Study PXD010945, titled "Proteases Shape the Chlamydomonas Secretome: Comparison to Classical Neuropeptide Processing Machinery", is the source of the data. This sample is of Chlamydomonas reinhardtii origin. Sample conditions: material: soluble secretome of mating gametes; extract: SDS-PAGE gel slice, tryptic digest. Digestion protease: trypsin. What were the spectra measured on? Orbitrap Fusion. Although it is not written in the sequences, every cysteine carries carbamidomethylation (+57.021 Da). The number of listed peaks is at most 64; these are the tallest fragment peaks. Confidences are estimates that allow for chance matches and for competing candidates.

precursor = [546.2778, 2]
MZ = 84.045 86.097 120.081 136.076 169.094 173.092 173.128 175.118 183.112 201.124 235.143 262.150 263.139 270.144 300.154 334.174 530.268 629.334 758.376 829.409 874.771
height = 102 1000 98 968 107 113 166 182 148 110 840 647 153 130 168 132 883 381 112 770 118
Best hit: YVAEVPGSGGR
Assignment confidence: very strong
Formula: C47H74N14O16
Calculated mass: 1090.5407 Da
Error: +0.3 ppm
Order not shown by the fragments: Y1-V2, P6-G10
Annotation: 84.045 is immonium E-H2O, 136.076 is immonium Y, 175.118 is y1, 235.143 is a2, 263.139 is b2, 300.154 is int. VAE, 334.174 is b3, 530.268 is y6, 629.334 is y7, 758.376 is y8, 829.409 is y9